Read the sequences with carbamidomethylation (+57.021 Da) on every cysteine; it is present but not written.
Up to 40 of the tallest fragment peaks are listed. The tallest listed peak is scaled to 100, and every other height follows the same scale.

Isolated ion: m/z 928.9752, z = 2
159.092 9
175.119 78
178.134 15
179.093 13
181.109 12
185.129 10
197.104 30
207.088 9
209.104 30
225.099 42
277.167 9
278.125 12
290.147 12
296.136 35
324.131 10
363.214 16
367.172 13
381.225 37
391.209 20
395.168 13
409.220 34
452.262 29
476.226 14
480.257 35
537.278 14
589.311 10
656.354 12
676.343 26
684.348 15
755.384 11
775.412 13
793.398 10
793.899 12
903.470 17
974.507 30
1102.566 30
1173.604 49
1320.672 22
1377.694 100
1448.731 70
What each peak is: 175.119 y1 +R, 290.147 y2 +D, 476.226 y3 +W, 589.311 y4 +L, 676.343 y5 +S, 775.412 y6 +V, 903.470 y7 +Q, 974.507 y8 +A, 1102.566 y9 +Q, 1173.604 y10 +A, 1320.672 y11 +F, 1377.694 y12 +G, 1448.731 y13 +A, 793.398 y14++ +H, 185.129 b2 +LA, 409.220 b4 +SH, 480.257 b5 +A, 537.278 b6 +G, 684.348 b7 +F, 755.384 b8 +A, 391.209 b4-H2O, 381.225 a4, 452.262 a5, 656.354 a7, 181.109 HA-CO internal, 197.104 SH-CO internal, 207.088 SH-H2O internal, 209.104 HA internal, 225.099 SH internal, 278.125 ASH-H2O internal, 296.136 ASH internal, 367.172 ASHA internal, 159.092 Imm-W, 793.899 y14++ M+1
Sequences that fit:
1. LASHAGFAQAQVSLWDR (99%)
Modifications: none; Chemical formula: C83H125N25O24; Theoretical neutral mass: 1855.9329 Da; Share of listed intensity explained: 92%; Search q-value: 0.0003; Species: Nitrospira moscoviensis

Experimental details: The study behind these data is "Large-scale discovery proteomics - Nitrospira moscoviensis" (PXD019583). Species of origin: Nitrospira moscoviensis. The proteins had been digested by trypsin. MS/MS acquired on Q Exactive.